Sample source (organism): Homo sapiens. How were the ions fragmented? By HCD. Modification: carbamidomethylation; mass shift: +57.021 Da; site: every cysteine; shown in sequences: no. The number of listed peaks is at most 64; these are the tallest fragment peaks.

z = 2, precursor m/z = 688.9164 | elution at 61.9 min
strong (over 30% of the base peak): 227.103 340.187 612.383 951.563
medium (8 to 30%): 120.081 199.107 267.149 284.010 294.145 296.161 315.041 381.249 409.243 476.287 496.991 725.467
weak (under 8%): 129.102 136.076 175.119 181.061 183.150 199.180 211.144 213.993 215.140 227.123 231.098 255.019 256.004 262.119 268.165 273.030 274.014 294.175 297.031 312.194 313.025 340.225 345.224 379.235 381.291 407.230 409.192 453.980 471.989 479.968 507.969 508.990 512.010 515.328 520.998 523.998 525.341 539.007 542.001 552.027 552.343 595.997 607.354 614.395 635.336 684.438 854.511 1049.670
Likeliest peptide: QALLPELPGLGLR [99%]
PTMs: none
Source protein: Agouti-related protein (AGRP, O00253)
Protein positions: 36-48
Matched peaks: y1 at 175.119 | y3 at 345.224 | y5 at 515.328 | y6 at 612.383 | y7 at 725.467 | y8 at 854.511 | y9 at 951.563 | y9(2+) at 476.287 | b3-17 at 296.161 | b4-17 at 409.243 | b6-17 at 635.336 | int. LP-28 at 183.150 | int. PE-28 at 199.107 | int. LP at 211.144 | int. PE at 227.103 | int. LPG at 268.165 | int. LPE at 340.187 | int. LPGL at 381.249